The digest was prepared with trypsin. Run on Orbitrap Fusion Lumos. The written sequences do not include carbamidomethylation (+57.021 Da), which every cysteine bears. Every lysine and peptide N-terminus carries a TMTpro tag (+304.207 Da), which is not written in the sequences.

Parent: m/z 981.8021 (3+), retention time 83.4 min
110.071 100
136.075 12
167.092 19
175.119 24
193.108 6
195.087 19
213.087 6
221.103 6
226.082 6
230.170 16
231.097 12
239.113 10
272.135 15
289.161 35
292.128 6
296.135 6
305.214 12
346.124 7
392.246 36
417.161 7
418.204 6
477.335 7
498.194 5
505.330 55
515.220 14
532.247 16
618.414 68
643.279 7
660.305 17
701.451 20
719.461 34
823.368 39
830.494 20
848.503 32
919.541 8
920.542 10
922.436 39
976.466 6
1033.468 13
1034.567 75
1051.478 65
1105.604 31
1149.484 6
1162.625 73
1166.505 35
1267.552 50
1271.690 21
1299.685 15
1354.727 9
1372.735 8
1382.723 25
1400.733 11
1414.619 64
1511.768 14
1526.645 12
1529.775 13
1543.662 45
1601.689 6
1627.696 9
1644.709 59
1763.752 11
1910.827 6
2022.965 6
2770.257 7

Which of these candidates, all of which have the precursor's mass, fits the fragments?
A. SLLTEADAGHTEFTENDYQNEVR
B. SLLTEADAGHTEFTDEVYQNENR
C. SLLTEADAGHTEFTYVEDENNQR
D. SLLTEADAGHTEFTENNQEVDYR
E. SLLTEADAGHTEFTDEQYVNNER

B: SLLTEADAGHTEFTDEVYQNENR.

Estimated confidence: 99%
Peak assignments: imm. H at 110.071, imm. Y at 136.075, int(GH-CO) at 167.092, y1 at 175.119, int(GH) at 195.087, int(TE-H2O) at 213.087, int(HT-H2O) at 221.103, int(TE) at 231.097, int(HT) at 239.113, y2-NH3 at 272.135, y2 at 289.161, int(YQ) at 292.128, int(GHT) at 296.135, whole tag at 305.214, int(TDE) at 346.124, b1 at 392.246, int(TEAD) at 417.161, y3 at 418.204, a2 at 477.335, b2 at 505.330, y4-NH3 at 515.220, y4 at 532.247, b3 at 618.414, y5-NH3 at 643.279, y5 at 660.305, b4-H2O at 701.451, b4 at 719.461, y6 at 823.368, b5-H2O at 830.494, b5 at 848.503, b6 at 919.541, y7 at 922.436, y8-H2O at 1033.468, b7 at 1034.567, y8 at 1051.478, b8 at 1105.604, y9-NH3 at 1149.484, b9 at 1162.625, y9 at 1166.505, y10 at 1267.552, a10 at 1271.690, b10 at 1299.685, a11 at 1372.735, b11-H2O at 1382.723, b11 at 1400.733, y11 at 1414.619, b12-H2O at 1511.768, y12-NH3 at 1526.645, b12 at 1529.775, y12 at 1543.662, y13-NH3 at 1627.696, y13 at 1644.709, y14-H2O at 1763.752